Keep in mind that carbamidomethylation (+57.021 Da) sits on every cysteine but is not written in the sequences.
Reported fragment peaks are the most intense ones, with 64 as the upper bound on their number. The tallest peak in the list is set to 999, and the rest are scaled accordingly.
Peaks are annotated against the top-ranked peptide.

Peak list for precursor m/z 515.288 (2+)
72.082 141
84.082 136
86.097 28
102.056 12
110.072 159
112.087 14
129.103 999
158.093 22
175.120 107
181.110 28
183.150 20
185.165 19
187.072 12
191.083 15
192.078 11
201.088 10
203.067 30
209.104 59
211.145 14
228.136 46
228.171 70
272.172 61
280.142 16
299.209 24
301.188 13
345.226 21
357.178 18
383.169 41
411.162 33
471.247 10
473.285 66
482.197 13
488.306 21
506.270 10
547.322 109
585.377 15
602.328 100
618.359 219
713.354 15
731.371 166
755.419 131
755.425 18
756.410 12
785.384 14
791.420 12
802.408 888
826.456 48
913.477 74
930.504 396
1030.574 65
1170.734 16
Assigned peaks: 175.12 = y1 +R; 345.23 = y3 +GL; 473.29 = y4 +Q; 602.33 = y5 +E; 731.37 = y6 +E; 802.41 = y7 +A; 930.50 = y8 +K; 228.17 = b2 +VK; 299.21 = b3 +A; 158.09 = y1-NH3; 713.35 = y6-H2O; 785.38 = y7-NH3; 913.48 = y8-NH3; 211.15 = b2-NH3; 201.09 = int(AE); 72.08 = imm. V; 84.08 = imm. K-NH3; 86.10 = imm. L/I; 102.06 = imm. E; 112.09 = imm. R-NH3
Peptide: VKAEEQGLR
Match confidence: very strong, 99%
Mods: none
Formula: C43H76N14O15
Matched intensity: 50%
Cleavages seen: 7 of 8
From protein: Ketol-acid reductoisomerase (NADP(+)) (ilvC, A0ABY3YYL1)
Taxon: Streptomyces rimosus
Order not fixed by the main ion series: G7-L8

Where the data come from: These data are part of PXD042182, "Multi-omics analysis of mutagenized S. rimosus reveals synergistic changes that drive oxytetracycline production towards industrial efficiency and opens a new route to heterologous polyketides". The sample material stems from Streptomyces rimosus subsp. rimosus. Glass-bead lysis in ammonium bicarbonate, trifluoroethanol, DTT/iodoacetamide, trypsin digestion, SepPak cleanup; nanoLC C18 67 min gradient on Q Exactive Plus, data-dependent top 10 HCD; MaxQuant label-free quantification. Sample details: material: cells. The digest was prepared with trypsin. Multiply charged fragments may be listed at their singly charged m/z, since the data were charge-deconvoluted.